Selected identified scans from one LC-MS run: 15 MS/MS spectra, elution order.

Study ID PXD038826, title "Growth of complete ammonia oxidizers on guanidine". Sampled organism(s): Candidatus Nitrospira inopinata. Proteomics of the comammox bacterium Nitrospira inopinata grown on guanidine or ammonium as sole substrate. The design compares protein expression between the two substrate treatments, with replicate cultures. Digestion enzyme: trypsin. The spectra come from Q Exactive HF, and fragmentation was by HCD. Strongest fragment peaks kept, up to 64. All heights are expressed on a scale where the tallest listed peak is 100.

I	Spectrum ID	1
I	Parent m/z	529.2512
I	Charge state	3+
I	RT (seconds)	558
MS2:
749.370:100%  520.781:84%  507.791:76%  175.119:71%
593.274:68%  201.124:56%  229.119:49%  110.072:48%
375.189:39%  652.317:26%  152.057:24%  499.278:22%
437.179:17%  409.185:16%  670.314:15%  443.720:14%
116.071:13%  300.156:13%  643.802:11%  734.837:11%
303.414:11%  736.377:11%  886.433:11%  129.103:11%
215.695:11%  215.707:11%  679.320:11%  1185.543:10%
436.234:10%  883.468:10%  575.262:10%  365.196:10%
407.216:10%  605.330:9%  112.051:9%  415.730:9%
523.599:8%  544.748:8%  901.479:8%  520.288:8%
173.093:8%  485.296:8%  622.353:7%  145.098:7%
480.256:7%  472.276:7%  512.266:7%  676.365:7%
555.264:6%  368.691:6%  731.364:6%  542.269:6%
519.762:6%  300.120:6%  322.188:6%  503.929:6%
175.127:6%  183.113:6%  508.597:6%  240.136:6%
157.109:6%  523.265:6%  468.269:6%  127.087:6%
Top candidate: VEATPSDHPPHQDR, high, 99%
Calculated mass: 1584.7281 Da; Intensity explained: 56%; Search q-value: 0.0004; Measured neutral mass: 1584.732 Da; Residues the ladder does not order: V1-E2, S6-D7, H11-D13
Identified fragments:
mz,ion
749.370,y6+
175.119,y1+
593.274,y10++
201.124,a2+
229.119,b2+
110.072,H immonium
375.189,y6++
652.317,y5+
437.179,int. PSDH
670.314,y12-H2O++
443.720,y7++
300.156,b3+
643.802,y11++
734.837,y13-H2O++
886.433,y7+
679.320,y12++
1185.543,y10+
575.262,int. PPHQD
544.748,y9++
173.093,int. AT
145.098,int. AT-CO
555.264,y4+
731.364,y6-H2O+
300.120,int. PSD
157.109,y1-H2O+

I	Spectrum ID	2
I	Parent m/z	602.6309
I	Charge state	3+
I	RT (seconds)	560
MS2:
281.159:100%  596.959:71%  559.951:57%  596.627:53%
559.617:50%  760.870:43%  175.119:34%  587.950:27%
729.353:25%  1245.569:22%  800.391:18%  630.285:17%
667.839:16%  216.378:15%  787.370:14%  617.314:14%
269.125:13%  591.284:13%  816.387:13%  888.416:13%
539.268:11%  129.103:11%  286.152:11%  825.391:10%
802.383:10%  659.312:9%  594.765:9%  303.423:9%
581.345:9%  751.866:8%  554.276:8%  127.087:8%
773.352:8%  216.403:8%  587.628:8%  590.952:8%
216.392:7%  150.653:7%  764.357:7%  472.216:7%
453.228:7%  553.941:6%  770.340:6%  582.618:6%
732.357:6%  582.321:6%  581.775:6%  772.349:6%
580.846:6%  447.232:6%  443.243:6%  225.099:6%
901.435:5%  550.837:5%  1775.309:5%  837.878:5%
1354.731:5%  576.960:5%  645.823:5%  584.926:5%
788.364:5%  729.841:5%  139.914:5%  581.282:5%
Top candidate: ERGETGVATTQDTRER, high, 99%
Calculated mass: 1804.8664 Da; Intensity explained: 68%; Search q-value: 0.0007; Measured neutral mass: 1804.871 Da; Residues the ladder does not order: T10-D12, T13-R14
Identified fragments:
mz,ion
281.159,y4++
596.959,p-NH3+++
559.951,y15+++ isotope
596.627,p-H2O+++
559.617,y15+++
760.870,y14++
175.119,y1+
729.353,b7+
1245.569,b12+
800.391,b8+
630.285,b6+
667.839,y12++
787.370,y6-NH3+
617.314,y11++
269.125,b2-NH3+
816.387,b15++
888.416,y7-NH3+
539.268,y9++
286.152,b2+
659.312,y5-NH3+
751.866,b14++
472.216,b4+
453.228,y7++
732.357,y13++
901.435,b9+

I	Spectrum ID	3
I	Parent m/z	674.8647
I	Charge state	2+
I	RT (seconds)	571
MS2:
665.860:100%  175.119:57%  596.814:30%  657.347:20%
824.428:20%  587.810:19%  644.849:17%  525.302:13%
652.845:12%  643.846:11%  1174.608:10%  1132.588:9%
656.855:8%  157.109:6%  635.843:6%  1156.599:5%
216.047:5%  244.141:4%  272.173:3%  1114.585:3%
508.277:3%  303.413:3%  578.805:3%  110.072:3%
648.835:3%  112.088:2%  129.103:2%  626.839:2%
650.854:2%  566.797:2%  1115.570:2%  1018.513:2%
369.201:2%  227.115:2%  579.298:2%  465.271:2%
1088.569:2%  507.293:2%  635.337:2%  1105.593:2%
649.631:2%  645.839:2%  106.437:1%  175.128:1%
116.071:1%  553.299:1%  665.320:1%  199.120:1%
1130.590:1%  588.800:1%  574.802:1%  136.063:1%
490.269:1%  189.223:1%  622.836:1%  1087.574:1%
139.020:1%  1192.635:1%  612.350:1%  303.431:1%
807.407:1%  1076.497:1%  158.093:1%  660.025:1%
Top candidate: RSPIGTPDGHRR, fairly high, 95%
Calculated mass: 1347.7120 Da; Intensity explained: 68%; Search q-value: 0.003; Measured neutral mass: 1347.715 Da; Residues the ladder does not order: P3-T6, P7-D8, G9-H10
Identified fragments:
mz,ion
665.860,p-H2O++
175.119,y1+
596.814,y11++
824.428,b8+
587.810,b11++
525.302,y4+
1174.608,b11+
157.109,y1-H2O+
1156.599,b11-H2O+
244.141,b2+
508.277,y4-NH3+
578.805,b11-H2O++
110.072,H immonium
112.088,R-NH3 immonium
1018.513,b10+
369.201,y6++
227.115,b2-NH3+
579.298,b11-NH3++
1088.569,y10-NH3+
507.293,y4-H2O+
1105.593,y10+
553.299,y10++
1087.574,y10-H2O+
1192.635,y11+
612.350,b6+
807.407,b8-NH3+
158.093,y1-NH3+

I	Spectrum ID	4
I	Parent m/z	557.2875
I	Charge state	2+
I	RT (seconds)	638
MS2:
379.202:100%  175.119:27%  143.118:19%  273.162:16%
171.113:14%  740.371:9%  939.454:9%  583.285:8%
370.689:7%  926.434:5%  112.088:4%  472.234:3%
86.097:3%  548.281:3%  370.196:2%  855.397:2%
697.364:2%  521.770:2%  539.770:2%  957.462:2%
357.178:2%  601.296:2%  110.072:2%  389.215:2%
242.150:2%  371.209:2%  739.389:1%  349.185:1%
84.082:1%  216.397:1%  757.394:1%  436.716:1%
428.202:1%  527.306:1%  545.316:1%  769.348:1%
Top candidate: AVADPDRVDR, high, 99%
Calculated mass: 1112.5574 Da; Intensity explained: 87%; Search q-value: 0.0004; Measured neutral mass: 1112.560 Da; Residues the ladder does not order: P5-D6, V8-D9
Identified fragments:
mz,ion
379.202,y6++
175.119,y1+
143.118,a2+
171.113,b2+
740.371,y6-NH3+
939.454,b9+
583.285,int. PDRVD
370.689,y6-NH3++
926.434,y8-NH3+
112.088,R-NH3 immonium
472.234,y8++
548.281,p-H2O++
370.196,y6-H2O++
855.397,y7-NH3+
521.770,y9++
357.178,b4+
389.215,y3+
242.150,b3+
739.389,y6-H2O+
757.394,y6+
436.716,y7++
428.202,y7-NH3++
527.306,y4-H2O+
545.316,y4+

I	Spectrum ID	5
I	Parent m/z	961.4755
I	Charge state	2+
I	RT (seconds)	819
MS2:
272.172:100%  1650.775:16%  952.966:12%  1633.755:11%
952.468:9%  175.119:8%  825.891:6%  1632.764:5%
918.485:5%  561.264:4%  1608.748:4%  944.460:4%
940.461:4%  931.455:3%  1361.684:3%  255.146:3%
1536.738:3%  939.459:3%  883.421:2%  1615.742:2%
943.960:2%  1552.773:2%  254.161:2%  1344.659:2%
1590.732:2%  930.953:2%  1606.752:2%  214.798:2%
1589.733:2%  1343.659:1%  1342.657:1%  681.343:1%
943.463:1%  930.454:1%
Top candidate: RITRPETGTAYDSSDPR, fairly high, 90%
Calculated mass: 1920.9290 Da; Intensity explained: 80%; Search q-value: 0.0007; Measured neutral mass: 1920.936 Da; Residues the ladder does not order: I2-D12, S13-D15
Identified fragments:
mz,ion
272.172,y2+
1650.775,b15+
952.966,p-NH3++
1633.755,b15-NH3+
952.468,p-H2O++
175.119,y1+
825.891,b15++
1632.764,b15-H2O+
561.264,y5+
1361.684,b12+
255.146,y2-NH3+
883.421,y16++
254.161,y2-H2O+
1344.659,b12-NH3+
681.343,b12++

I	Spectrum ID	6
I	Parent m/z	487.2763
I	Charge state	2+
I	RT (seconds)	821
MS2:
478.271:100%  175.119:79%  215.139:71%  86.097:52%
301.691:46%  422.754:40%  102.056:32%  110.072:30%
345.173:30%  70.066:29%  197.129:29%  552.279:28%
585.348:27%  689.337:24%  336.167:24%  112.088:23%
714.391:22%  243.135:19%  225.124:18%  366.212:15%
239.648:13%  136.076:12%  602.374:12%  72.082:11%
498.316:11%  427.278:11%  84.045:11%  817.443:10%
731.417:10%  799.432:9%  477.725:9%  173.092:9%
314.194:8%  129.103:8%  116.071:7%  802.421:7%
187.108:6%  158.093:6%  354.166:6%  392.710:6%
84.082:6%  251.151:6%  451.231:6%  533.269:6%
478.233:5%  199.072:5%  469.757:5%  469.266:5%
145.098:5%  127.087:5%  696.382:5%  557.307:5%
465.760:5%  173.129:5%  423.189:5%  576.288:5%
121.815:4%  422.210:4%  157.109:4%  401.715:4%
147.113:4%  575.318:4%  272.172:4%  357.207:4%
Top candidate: ELESALRR, high, 98%
Calculated mass: 972.5352 Da; Intensity explained: 61%; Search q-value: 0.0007; Measured neutral mass: 972.538 Da; Residues the ladder does not order: S4-R7
Identified fragments:
mz,ion
478.271,p-H2O++
175.119,y1+
215.139,a2+
86.097,L/I immonium
301.691,y5++
422.754,y7++
102.056,a1+
585.348,y5-NH3+
112.088,R-NH3 immonium
714.391,y6-NH3+
243.135,b2+
225.124,b2-H2O+
366.212,y6++
602.374,y5+
498.316,y4-NH3+
427.278,y3-NH3+
84.045,E-H2O immonium
731.417,y6+
799.432,b7+
314.194,y2-NH3+
158.093,y1-NH3+
354.166,b3-H2O+
157.109,y1-H2O+
357.207,y6-H2O++

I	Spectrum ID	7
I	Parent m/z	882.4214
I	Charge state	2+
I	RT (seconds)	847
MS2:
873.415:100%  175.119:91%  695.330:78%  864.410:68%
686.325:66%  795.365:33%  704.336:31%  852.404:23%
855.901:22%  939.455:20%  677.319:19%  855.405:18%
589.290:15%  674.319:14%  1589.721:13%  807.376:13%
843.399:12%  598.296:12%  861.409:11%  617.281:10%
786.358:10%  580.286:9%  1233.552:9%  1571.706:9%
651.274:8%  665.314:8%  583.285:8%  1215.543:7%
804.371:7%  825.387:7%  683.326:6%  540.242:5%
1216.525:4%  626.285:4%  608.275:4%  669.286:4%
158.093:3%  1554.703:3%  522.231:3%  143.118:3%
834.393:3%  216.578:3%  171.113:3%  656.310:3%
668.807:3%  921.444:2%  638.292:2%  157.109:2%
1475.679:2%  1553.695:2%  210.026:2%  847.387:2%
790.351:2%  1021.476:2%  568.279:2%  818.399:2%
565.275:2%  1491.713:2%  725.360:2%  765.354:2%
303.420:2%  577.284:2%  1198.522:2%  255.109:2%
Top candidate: AVADPDRVDRESYDR, high, 99%
Calculated mass: 1762.8234 Da; Intensity explained: 57%; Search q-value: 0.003; Measured neutral mass: 1762.828 Da; Residues the ladder does not order: A1-V2, A3-D4, P5-D6, V8-D9, S12-D14
Identified fragments:
mz,ion
873.415,p-H2O++
175.119,y1+
695.330,y11-H2O++
795.365,b14++
704.336,y11++
939.455,b9+
589.290,y9-H2O++
1589.721,b14+
807.376,y6-H2O+
598.296,y9++
786.358,b14-H2O++
1571.706,b14-H2O+
651.274,y5-H2O+
583.285,int. PDRVD
825.387,y6+
540.242,y4+
669.286,y5+
158.093,y1-NH3+
522.231,y4-H2O+
143.118,a2+
171.113,b2+
921.444,b9-H2O+
157.109,y1-H2O+
1021.476,y8-H2O+
725.360,b7+

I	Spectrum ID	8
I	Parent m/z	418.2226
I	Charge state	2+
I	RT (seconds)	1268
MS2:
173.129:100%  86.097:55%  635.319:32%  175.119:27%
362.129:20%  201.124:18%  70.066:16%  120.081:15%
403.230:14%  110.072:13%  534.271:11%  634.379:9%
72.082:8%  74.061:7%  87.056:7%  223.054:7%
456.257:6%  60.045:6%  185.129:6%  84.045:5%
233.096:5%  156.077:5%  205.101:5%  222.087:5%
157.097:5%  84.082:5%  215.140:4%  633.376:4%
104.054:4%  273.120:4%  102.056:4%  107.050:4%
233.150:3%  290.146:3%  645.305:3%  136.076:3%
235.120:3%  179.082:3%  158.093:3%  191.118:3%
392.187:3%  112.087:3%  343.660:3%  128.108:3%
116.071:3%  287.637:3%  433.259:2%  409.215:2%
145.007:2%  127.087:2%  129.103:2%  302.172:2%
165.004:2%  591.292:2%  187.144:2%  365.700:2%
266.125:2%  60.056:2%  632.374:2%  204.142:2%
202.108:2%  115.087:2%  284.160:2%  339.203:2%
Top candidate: SLTMIDR, high, 98%
Calculated mass: 834.4269 Da; Intensity explained: 61%; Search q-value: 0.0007; Measured neutral mass: 834.431 Da; Residues the ladder does not order: S1-L2
Identified fragments:
mz,ion
173.129,a2+
86.097,L/I immonium
635.319,y5+
175.119,y1+
201.124,b2+
403.230,y3+
534.271,y4+
74.061,T immonium
60.045,a1+
233.096,int. TM
205.101,int. TM-CO
215.140,int. LT
104.054,M immonium
273.120,y2-NH3+
290.146,y2+
158.093,y1-NH3+
112.087,R-NH3 immonium
409.215,p-H2O++
302.172,b3+
187.144,int. LT-CO
365.700,y6-H2O++
284.160,b3-H2O+

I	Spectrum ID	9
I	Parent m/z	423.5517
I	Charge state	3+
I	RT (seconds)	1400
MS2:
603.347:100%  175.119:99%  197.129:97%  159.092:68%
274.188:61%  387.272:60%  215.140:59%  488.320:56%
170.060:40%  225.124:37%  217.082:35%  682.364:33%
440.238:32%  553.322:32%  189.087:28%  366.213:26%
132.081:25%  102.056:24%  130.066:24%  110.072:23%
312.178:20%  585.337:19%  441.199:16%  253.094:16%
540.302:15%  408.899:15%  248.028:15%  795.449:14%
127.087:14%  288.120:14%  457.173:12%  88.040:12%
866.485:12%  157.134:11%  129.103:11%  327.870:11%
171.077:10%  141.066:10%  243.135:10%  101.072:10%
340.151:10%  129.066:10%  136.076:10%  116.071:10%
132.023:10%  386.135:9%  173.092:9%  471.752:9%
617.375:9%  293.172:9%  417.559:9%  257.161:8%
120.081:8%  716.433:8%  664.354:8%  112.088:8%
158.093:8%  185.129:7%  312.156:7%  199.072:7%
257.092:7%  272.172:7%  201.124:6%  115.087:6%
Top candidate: WSEALEIQHR, high, 99%
Calculated mass: 1267.6309 Da; Intensity explained: 28%; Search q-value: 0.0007; Measured neutral mass: 1267.633 Da; Residues the ladder does not order: W1-E3
Identified fragments:
mz,ion
175.119,y1+
159.092,W immonium
682.364,y5+
440.238,y3+
553.322,y4+
102.056,E immonium
110.072,H immonium
312.178,y2+
795.449,y6+
288.120,int. SEA
866.485,y7+
101.072,Q immonium
664.354,y5-H2O+
112.088,R-NH3 immonium
158.093,y1-NH3+

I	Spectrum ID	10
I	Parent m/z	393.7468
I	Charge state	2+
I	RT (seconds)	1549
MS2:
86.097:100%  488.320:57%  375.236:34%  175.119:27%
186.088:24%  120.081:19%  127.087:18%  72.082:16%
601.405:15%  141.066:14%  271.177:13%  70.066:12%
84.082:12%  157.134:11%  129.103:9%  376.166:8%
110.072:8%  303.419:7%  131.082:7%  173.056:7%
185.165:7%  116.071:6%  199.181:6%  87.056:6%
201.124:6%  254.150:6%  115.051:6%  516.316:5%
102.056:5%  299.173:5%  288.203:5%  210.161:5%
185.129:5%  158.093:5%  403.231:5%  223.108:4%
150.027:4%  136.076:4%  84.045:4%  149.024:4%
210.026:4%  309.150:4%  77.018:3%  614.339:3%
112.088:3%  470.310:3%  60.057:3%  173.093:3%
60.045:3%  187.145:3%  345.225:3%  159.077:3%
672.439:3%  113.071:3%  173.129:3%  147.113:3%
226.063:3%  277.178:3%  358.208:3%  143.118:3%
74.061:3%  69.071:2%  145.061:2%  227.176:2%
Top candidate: GGALLSIR, high, 99%
Calculated mass: 785.4759 Da; Intensity explained: 58%; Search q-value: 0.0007; Measured neutral mass: 785.479 Da; Residues the ladder does not order: none
Identified fragments:
mz,ion
86.097,L/I immonium
488.320,y4+
375.236,y3+
175.119,y1+
186.088,b3+
601.405,y5+
271.177,y2-NH3+
157.134,int. AL-CO
199.181,int. LL-CO
87.056,a2+
201.124,int. LS
115.051,b2+
299.173,b4+
288.203,y2+
185.129,int. AL
158.093,a3+
112.088,R-NH3 immonium
470.310,y4-H2O+
60.045,S immonium
672.439,y6+
173.129,int. LS-CO
358.208,y3-NH3+
227.176,int. LL

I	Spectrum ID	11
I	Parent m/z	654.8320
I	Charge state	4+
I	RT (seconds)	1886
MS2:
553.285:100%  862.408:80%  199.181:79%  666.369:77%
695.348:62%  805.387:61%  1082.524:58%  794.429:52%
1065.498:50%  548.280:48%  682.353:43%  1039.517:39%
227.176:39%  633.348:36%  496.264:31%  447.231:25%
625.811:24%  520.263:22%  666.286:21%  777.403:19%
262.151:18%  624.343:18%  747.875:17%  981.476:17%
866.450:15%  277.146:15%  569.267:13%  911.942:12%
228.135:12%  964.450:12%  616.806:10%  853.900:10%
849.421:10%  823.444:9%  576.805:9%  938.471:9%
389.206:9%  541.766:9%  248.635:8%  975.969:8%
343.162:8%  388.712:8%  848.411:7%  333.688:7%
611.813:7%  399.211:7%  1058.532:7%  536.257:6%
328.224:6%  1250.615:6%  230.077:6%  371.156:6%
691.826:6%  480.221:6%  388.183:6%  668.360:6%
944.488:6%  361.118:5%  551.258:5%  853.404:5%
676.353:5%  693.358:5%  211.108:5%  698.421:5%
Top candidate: VQDHADVRESILMDNVQIGPHSR, high, 99%
Calculated mass: 2615.2874 Da; Intensity explained: 62%; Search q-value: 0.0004; Measured neutral mass: 2615.299 Da; Residues the ladder does not order: V1-Q2, V7-S10, S22-R23
Identified fragments:
mz,ion
553.285,y5+
862.408,b15++
199.181,int. IL-CO
666.369,y6+
805.387,b14++
794.429,y7+
682.353,b12++
227.176,int. IL
496.264,y4+
625.811,b11++
666.286,b6+
777.403,y7-NH3+
262.151,y2+
747.875,b13++
277.146,y5++
569.267,b10++
911.942,b16++
228.135,b2+
616.806,b11-H2O++
853.900,b15-NH3++
389.206,y7-NH3++
248.635,y4++
975.969,b17++
343.162,b3+
388.712,y7-H2O++
333.688,y6++
399.211,y3+
536.257,y5-NH3+
1250.615,b11+
230.077,int. DN
480.221,b4+
361.118,int. MDN
551.258,b5+
853.404,b15-H2O++
211.108,b2-NH3+

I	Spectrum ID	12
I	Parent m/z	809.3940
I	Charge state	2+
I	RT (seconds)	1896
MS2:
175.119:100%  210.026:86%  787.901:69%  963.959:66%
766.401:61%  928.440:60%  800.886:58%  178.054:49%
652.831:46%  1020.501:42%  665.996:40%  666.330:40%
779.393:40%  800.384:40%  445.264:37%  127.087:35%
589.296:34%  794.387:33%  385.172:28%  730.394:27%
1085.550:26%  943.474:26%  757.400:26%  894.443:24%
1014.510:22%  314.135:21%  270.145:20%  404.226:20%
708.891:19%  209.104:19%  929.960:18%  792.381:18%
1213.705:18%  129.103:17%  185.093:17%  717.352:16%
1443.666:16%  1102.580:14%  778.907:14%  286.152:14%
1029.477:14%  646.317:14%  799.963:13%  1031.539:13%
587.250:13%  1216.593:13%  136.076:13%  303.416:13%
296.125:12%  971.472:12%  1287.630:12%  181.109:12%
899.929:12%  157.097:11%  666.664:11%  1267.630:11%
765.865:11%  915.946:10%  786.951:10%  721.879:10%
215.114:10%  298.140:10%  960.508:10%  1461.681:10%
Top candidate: SPEAMAAWSENLRR, high, 99%
Calculated mass: 1616.7729 Da; Intensity explained: 33%; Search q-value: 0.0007; Measured neutral mass: 1616.773 Da; Residues the ladder does not order: S1-P2, W8-R13
Identified fragments:
mz,ion
175.119,y1+
800.886,p-NH3++
652.831,y11++
800.384,p-H2O++
385.172,b4+
1085.550,y9-NH3+
943.474,y7-NH3+
757.400,y6-NH3+
1014.510,y8-NH3+
314.135,b3+
185.093,b2+
717.352,y12++
1443.666,b13+
1102.580,y9+
1031.539,y8+
587.250,b6+
1216.593,y10-NH3+
296.125,b3-H2O+
1287.630,y11-NH3+
157.097,a2+
298.140,int. PEA
960.508,y7+

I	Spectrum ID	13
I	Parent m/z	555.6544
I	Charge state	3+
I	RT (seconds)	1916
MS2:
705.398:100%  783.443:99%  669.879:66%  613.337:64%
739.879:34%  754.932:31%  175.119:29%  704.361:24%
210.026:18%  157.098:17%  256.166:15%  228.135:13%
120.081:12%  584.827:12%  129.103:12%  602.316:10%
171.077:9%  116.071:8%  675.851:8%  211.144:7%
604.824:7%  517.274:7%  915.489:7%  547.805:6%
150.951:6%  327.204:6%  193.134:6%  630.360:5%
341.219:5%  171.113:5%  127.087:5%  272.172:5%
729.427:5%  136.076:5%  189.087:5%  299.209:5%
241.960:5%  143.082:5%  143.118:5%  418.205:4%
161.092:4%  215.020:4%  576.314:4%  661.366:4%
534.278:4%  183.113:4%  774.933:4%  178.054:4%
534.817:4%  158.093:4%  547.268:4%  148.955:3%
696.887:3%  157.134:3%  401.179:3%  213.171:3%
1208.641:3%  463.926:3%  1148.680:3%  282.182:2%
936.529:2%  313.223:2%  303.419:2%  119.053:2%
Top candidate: VGVALGPRGEVLVNER, high, 99%
Calculated mass: 1663.9370 Da; Intensity explained: 71%; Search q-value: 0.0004; Measured neutral mass: 1663.941 Da; Residues the ladder does not order: P7-R8, G9-E10, N14-E15
Identified fragments:
mz,ion
705.398,y13++
783.443,y15++
669.879,y12++
613.337,y11++
754.932,y14++
175.119,y1+
157.098,b2+
256.166,b3+
228.135,int. GVA
584.827,y10++
129.103,a2+
604.824,y11-NH3++
517.274,y4+
915.489,y8+
327.204,b4+
630.360,y5+
341.219,int. GVAL
171.113,int. VA
729.427,y6+
299.209,a4+
143.118,int. VA-CO
418.205,y3+
576.314,y10-NH3++
661.366,y12-NH3++
774.933,y15-NH3++
158.093,y1-NH3+
696.887,y13-NH3++
401.179,y3-NH3+
1208.641,y11-NH3+
1148.680,b12+
936.529,b10+

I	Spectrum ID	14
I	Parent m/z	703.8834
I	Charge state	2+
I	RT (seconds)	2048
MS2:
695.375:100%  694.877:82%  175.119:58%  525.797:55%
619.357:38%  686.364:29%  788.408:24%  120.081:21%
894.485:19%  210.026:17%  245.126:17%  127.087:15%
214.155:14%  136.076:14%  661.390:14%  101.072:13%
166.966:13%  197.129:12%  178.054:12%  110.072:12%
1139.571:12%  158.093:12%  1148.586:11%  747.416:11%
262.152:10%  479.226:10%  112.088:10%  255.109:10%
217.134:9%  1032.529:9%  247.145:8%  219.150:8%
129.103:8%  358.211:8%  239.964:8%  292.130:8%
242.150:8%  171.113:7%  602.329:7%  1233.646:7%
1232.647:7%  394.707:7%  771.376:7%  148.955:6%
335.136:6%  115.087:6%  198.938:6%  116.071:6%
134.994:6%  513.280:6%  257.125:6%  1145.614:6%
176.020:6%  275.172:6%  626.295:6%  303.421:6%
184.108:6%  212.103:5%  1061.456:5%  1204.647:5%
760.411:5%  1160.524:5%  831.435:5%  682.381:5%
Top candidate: QLDRFQPFLSR, high, 99%
Calculated mass: 1405.7466 Da; Intensity explained: 64%; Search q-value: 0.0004; Measured neutral mass: 1405.752 Da; Residues the ladder does not order: Q1-L2, P7-F8
Identified fragments:
mz,ion
695.375,p-NH3++
694.877,p-H2O++
175.119,y1+
525.797,y8++
619.357,y5+
788.408,b6+
120.081,F immonium
894.485,y7+
245.126,y2-NH3+
214.155,a2+
101.072,a1+
158.093,y1-NH3+
1148.586,y9-NH3+
747.416,y6+
262.152,y2+
112.088,R-NH3 immonium
1032.529,b8+
358.211,y3-NH3+
242.150,b2+
602.329,y5-NH3+
1233.646,b10+ isotope
1232.647,b10+
394.707,b6++
771.376,b6-NH3+
513.280,b4+
1145.614,b9+
1204.647,a10+
760.411,a6+

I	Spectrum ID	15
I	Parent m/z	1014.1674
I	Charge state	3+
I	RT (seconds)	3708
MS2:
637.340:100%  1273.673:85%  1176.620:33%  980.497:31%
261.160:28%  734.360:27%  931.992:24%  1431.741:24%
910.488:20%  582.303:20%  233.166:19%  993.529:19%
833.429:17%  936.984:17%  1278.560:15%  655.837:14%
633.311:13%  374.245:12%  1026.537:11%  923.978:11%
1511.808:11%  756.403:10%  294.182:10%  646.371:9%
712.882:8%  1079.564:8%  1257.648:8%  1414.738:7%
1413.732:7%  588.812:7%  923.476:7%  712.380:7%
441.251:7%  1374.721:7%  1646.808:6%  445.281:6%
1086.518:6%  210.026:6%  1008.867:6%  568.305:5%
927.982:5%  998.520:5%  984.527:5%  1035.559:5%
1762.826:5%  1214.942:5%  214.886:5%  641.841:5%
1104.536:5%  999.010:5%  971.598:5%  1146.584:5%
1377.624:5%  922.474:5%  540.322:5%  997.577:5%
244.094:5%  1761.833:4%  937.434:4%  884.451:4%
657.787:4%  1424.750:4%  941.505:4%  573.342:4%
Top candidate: FIIAGADSGNGTYAGDVGTPPVFVTGTNWR, fairly high, 90%
Calculated mass: 3039.4726 Da; Intensity explained: 59%; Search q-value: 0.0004; Measured neutral mass: 3039.480 Da; Residues the ladder does not order: F1-I2, G5-A6, D7-T12, Y13-V17, G26-R30
Identified fragments:
mz,ion
637.340,y11++
1273.673,y11+
1176.620,y10+
980.497,y8+
261.160,b2+
734.360,y6+
1431.741,y13+
233.166,a2+
833.429,y7+
633.311,y5+
374.245,b3+
294.182,int. PPV
1079.564,y9+
1414.738,y13-H2O+ isotope
1413.732,y13-H2O+
588.812,y10++
441.251,int. PPVF
1374.721,y12+
445.281,b4+
1086.518,b12-H2O+
1104.536,b12+
540.322,int. PPVFV
244.094,int. GAD
573.342,b6+